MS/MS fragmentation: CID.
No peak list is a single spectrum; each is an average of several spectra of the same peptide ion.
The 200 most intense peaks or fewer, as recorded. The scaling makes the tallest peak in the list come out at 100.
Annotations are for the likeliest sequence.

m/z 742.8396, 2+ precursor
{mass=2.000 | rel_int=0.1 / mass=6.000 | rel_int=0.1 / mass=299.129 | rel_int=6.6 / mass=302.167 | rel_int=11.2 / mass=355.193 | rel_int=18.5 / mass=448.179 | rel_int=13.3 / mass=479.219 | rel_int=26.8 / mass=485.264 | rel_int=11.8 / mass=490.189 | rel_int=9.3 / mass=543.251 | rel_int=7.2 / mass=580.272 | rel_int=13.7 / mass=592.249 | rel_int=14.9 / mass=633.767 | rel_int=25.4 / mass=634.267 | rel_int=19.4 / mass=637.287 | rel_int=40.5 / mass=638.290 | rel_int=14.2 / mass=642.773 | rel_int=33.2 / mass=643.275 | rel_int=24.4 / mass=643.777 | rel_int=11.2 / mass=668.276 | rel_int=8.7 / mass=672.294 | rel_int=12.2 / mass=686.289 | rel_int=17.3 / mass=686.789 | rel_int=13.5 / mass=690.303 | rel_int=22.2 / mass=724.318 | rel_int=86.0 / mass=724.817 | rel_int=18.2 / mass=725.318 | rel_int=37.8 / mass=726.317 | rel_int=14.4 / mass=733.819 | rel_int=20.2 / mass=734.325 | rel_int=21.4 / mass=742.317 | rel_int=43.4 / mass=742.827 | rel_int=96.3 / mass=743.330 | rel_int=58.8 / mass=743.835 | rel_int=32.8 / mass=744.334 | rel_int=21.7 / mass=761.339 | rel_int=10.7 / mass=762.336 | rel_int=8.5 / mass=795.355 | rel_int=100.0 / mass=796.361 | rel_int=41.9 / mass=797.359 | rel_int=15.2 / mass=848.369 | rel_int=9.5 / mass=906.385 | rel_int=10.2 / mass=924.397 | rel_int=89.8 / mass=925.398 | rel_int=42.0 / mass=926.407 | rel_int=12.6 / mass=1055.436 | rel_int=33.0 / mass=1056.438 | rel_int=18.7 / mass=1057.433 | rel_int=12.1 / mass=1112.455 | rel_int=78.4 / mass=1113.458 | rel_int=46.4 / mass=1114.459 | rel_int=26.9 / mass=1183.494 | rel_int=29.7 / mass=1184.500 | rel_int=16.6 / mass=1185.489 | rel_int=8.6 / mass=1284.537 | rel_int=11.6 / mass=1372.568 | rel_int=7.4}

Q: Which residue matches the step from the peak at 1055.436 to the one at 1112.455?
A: The residue mass of glycine (G) is 57.021, which matches the gap of 57.019.

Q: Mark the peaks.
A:
302.167  b3
355.193  b4-H2O
479.219  y4
543.251  b6-H2O
580.272  y5
592.249  y12²⁺
633.767  y13-H2O²⁺
634.267  y13-H2O²⁺+i
637.287  y6
638.290  y6+i
642.773  y13²⁺
643.275  y13²⁺+i
643.777  y13²⁺+2i
672.294  b7-H2O
686.289  y14²⁺
686.789  y14²⁺+i
690.303  b7
724.318  y7
725.318  y7+i
726.317  y7+2i
733.819  parent-H2O²⁺
734.325  parent-H2O²⁺+i
742.827  parent²⁺
743.330  parent²⁺+i
743.835  parent²⁺+2i
744.334  parent²⁺+3i
761.339  b8
762.336  b8+i
795.355  y8
796.361  y8+i
797.359  y8+2i
848.369  b9
906.385  y9-H2O
924.397  y9
925.398  y9+i
926.407  y9+2i
1055.436  y10
1056.438  y10+i
1057.433  y10+2i
1112.455  y11
1113.458  y11+i
1114.459  y11+2i
1183.494  y12
1184.500  y12+i
1185.489  y12+2i
1284.537  y13

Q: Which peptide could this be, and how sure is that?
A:
1) ISTAGMEASGTSNMK [0.99]

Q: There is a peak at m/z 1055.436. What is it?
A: The ion observed at m/z 1055.436 is y10. It represents the last 10 residues (MEASGTSNMK), charge 1+.

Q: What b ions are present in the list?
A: b3, b7, b8 and b9.

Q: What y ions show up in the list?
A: y4, y5, y6, y7, y8, y9, y10, y11, y12, y13 and y14.